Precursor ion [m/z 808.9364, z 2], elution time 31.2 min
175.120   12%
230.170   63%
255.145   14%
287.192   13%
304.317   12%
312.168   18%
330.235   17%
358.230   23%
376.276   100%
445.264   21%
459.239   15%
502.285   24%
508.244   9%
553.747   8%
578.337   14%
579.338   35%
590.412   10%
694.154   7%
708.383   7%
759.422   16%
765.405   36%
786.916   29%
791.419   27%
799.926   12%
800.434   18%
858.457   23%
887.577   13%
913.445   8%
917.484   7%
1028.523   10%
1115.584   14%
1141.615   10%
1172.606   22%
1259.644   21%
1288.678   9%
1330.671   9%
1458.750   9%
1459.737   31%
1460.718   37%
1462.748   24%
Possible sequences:
#1 (+229.16)-GASGPTGTP(+15.99)GLFGPR (moderate, 75%)
Observed mass: 1615.858 Da
Ions assigned:
230.170	tag ion
502.285	b4
358.230	b2
858.457	b8
1172.606	y12
1259.644	y13
445.264	b3
312.168	y3-NH3
800.434	prec-NH3^2
330.235	a2
759.422	y7
459.239	y9^2
1115.584	y11
255.145	y2-NH3
287.192	b1
799.926	prec-H2O^2
175.120	y1
1141.615	b11
1028.523	b10
1288.678	b12
1330.671	y14
917.484	y9

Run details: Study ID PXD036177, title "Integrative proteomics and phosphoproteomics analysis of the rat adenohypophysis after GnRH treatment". Organism(s): Rattus norvegicus. Experimental condition: material: adenohypophysis; multiplexed conditions: negative control and GnRH (gonadorelin) treated. Protein cleavage by trypsin. The fragmentation method was HCD, and the measurements were made on Q Exactive HF.